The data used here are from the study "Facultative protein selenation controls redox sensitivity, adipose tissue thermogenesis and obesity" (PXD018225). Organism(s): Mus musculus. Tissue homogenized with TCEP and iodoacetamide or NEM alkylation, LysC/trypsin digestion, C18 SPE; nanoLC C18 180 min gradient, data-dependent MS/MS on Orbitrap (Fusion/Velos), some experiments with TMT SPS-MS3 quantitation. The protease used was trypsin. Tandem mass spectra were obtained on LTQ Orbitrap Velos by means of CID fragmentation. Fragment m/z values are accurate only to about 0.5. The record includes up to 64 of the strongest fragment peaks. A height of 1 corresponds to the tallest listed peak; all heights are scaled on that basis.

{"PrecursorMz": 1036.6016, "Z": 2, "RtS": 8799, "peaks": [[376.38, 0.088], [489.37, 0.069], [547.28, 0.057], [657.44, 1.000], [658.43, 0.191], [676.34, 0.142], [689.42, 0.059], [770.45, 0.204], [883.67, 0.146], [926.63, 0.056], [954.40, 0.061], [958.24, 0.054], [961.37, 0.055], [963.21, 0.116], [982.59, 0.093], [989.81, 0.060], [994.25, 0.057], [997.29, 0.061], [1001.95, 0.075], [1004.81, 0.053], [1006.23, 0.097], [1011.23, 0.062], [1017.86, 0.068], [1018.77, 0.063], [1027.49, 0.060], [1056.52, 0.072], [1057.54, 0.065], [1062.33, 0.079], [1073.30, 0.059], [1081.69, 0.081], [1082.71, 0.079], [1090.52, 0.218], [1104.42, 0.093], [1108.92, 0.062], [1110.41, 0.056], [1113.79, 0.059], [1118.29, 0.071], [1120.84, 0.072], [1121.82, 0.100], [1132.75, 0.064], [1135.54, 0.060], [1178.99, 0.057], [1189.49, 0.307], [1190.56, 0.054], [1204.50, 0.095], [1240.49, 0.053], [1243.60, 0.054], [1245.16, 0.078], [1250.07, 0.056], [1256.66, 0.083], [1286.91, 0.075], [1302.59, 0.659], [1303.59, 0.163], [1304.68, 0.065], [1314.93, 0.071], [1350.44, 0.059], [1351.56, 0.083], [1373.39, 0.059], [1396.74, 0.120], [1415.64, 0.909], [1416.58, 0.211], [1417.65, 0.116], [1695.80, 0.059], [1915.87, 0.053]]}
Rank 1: (+229.16)-FGLEGC(+125.05)EVLIPALK(+229.16)
Chance of being right: 99%
Modifications: a TMT 6/10/11-plex tag on the N-terminus, N-ethylmaleimide on C6 and a TMT 6/10/11-plex tag on K14
Precursor mass error: +4.5 ppm
Share of listed intensity explained: 61%
Bonds covered: 10 of 13
Protein: 2-oxoglutarate dehydrogenase complex component E1 (Ogdh, Q60597)
Order not fixed by the main ion series: G2-L3, G5-C6, P11-A12
Peak labels: {"376.38": "y1+", "489.37": "y2+", "547.28": "b3+", "657.44": "y4+", "658.43": "y4+ M+1", "676.34": "b4+", "770.45": "y5+", "883.67": "y6+", "961.37": "b6+", "982.59": "y7+", "1027.49": "precursor-H2O++", "1090.52": "b7+", "1189.49": "b8+", "1190.56": "b8+ M+1", "1302.59": "b9+", "1303.59": "b9+ M+1", "1396.74": "y10+", "1415.64": "b10+", "1416.58": "b10+ M+1", "1695.80": "y13+"}